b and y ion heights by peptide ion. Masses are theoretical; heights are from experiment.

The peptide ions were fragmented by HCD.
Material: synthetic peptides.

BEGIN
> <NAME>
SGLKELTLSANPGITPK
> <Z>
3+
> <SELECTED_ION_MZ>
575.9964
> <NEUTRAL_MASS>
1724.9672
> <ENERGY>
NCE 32
|| Peak m/z || int || Ion ||
|| 145.061 || 2 || b2+ ||
|| 147.113 || 9 || y1+ ||
|| 244.166 || 23 || y2+ ||
|| 258.145 || 4 || b3+ ||
|| 306.689 || 43 || y6++ ||
|| 345.213 || 20 || y3+ ||
|| 363.711 || 5 || y7++ ||
|| 365.211 || 3 || b7++ ||
|| 399.229 || 2 || y8++ ||
|| 421.753 || 3 || b8++ ||
|| 458.297 || 2 || y4+ ||
|| 465.269 || 6 || b9++ ||
|| 515.319 || 13 || y5+ ||
|| 612.372 || 100 || y6+ ||
|| 628.366 || 15 || b6+ ||
|| 726.414 || 30 || y7+ ||
|| 729.414 || 38 || b7+ ||
|| 734.922 || 3 || y14++ ||
|| 797.452 || 16 || y8+ ||
|| 842.498 || 21 || b8+ ||
|| 884.484 || 28 || y9+ ||
|| 929.530 || 8 || b9+ ||
|| 997.568 || 5 || y10+ ||
|| 1000.567 || 7 || b10+ ||
|| 1114.610 || 4 || b11+ ||
END

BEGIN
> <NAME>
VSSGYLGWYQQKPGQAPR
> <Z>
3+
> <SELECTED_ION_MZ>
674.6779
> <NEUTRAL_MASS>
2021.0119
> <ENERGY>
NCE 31
|| Peak m/z || int || Ion ||
|| 175.119 || 13 || y1+ ||
|| 187.108 || 32 || b2+ ||
|| 272.172 || 14 || y2+ ||
|| 331.161 || 4 || b4+ ||
|| 343.209 || 9 || y3+ ||
|| 505.281 || 6 || y9++ ||
|| 528.289 || 6 || y5+ ||
|| 586.812 || 20 || y10++ ||
|| 607.309 || 13 || b6+ ||
|| 625.342 || 100 || y6+ ||
|| 679.852 || 12 || y11++ ||
|| 708.363 || 66 || y12++ ||
|| 753.437 || 20 || y7+ ||
|| 764.905 || 47 || y13++ ||
|| 846.436 || 12 || y14++ ||
|| 874.947 || 17 || y15++ ||
|| 881.495 || 18 || y8+ ||
|| 918.463 || 30 || y16++ ||
|| 961.979 || 24 || y17++ ||
|| 1009.554 || 19 || y9+ ||
|| 1172.617 || 12 || y10+ ||
END

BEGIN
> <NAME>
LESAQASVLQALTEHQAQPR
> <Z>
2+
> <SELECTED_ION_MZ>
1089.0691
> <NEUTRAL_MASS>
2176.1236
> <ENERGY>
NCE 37
|| Peak m/z || int || Ion ||
|| 175.119 || 25 || y1+ ||
|| 243.134 || 57 || b2+ ||
|| 272.172 || 47 || y2+ ||
|| 330.166 || 23 || b3+ ||
|| 400.230 || 14 || y3+ ||
|| 471.267 || 23 || y4+ ||
|| 599.326 || 20 || y5+ ||
|| 736.385 || 75 || y6+ ||
|| 865.427 || 21 || y7+ ||
|| 966.475 || 62 || y8+ ||
|| 1079.559 || 61 || y9+ ||
|| 1150.596 || 65 || y10+ ||
|| 1278.655 || 73 || y11+ ||
|| 1391.739 || 100 || y12+ ||
|| 1577.839 || 43 || y14+ ||
|| 1578.812 || 49 || b15+ ||
|| 1648.877 || 31 || y15+ ||
END

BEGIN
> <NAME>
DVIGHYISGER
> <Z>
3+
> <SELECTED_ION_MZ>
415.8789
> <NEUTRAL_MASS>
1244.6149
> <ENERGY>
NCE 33
|| Peak m/z || int || Ion ||
|| 175.119 || 24 || y1+ ||
|| 215.103 || 11 || b2+ ||
|| 304.162 || 1 || y2+ ||
|| 361.183 || 10 || y3+ ||
|| 431.214 || 40 || y7++ ||
|| 448.215 || 48 || y4+ ||
|| 459.725 || 26 || y8++ ||
|| 516.267 || 12 || y9++ ||
|| 522.267 || 2 || b5+ ||
|| 561.299 || 62 || y5+ ||
|| 724.362 || 100 || y6+ ||
|| 861.421 || 5 || y7+ ||
|| 918.443 || 8 || y8+ ||
END

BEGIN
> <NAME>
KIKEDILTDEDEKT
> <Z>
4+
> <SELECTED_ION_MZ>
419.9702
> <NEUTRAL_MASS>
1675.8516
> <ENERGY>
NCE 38
|| Peak m/z || int || Ion ||
|| 120.066 || 100 || y1+ ||
|| 242.186 || 37 || b2+ ||
|| 248.160 || 89 || y2+ ||
|| 250.166 || 5 || b4++ ||
|| 307.679 || 40 || b5++ ||
|| 364.221 || 47 || b6++ ||
|| 370.281 || 12 || b3+ ||
|| 377.203 || 49 || y3+ ||
|| 492.230 || 50 || y4+ ||
|| 499.324 || 12 || b4+ ||
|| 614.351 || 84 || b5+ ||
|| 727.435 || 92 || b6+ ||
|| 840.519 || 10 || b7+ ||
END

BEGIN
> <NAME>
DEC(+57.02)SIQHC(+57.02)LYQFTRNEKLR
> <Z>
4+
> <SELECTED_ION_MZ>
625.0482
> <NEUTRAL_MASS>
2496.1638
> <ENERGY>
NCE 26
|| Peak m/z || int || Ion ||
|| 175.119 || 2 || y1+ ||
|| 245.077 || 20 || b2+ ||
|| 306.182 || 1 || y7+++ ||
|| 405.107 || 5 || b3+ ||
|| 452.246 || 1 || y10+++ ||
|| 458.770 || 1 || y7++ ||
|| 492.139 || 1 || b4+ ||
|| 515.690 || 1 || b8++ ||
|| 532.304 || 4 || y8++ ||
|| 543.284 || 1 || y12+++ ||
|| 572.232 || 1 || b9++ ||
|| 588.970 || 9 || y13+++ ||
|| 596.333 || 9 || y9++ ||
|| 631.656 || 6 || y14+++ ||
|| 669.351 || 10 || y15+++ ||
|| 677.865 || 10 || y10++ ||
|| 698.362 || 48 || y16+++ ||
|| 734.407 || 3 || y11++ ||
|| 751.705 || 100 || y17+++ ||
|| 794.720 || 1 || y18+++ ||
|| 882.952 || 3 || y13++ ||
|| 946.981 || 2 || y14++ ||
END

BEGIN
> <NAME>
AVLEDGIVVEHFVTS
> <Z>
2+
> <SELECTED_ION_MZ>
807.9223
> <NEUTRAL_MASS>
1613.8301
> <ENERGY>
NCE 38
|| Peak m/z || int || Ion ||
|| 106.050 || 3 || y1+ ||
|| 171.113 || 100 || b2+ ||
|| 207.098 || 24 || y2+ ||
|| 284.197 || 23 || b3+ ||
|| 413.239 || 4 || b4+ ||
|| 528.266 || 6 || b5+ ||
|| 590.293 || 22 || y5+ ||
|| 698.372 || 3 || b7+ ||
|| 719.336 || 5 || y6+ ||
|| 797.440 || 2 || b8+ ||
|| 818.404 || 5 || y7+ ||
|| 917.473 || 6 || y8+ ||
|| 1025.551 || 1 || b10+ ||
|| 1087.578 || 2 || y10+ ||
|| 1162.610 || 3 || b11+ ||
|| 1202.605 || 3 || y11+ ||
|| 1309.679 || 1 || b12+ ||
|| 1331.648 || 2 || y12+ ||
|| 1444.732 || 2 || y13+ ||
END

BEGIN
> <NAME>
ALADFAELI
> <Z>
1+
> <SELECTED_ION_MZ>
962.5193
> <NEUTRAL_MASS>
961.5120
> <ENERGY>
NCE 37
|| Peak m/z || int || Ion ||
|| 132.102 || 8 || y1+ ||
|| 185.128 || 100 || b2+ ||
|| 245.186 || 9 || y2+ ||
|| 256.166 || 29 || b3+ ||
|| 371.193 || 45 || b4+ ||
|| 518.261 || 16 || b5+ ||
|| 589.298 || 7 || b6+ ||
END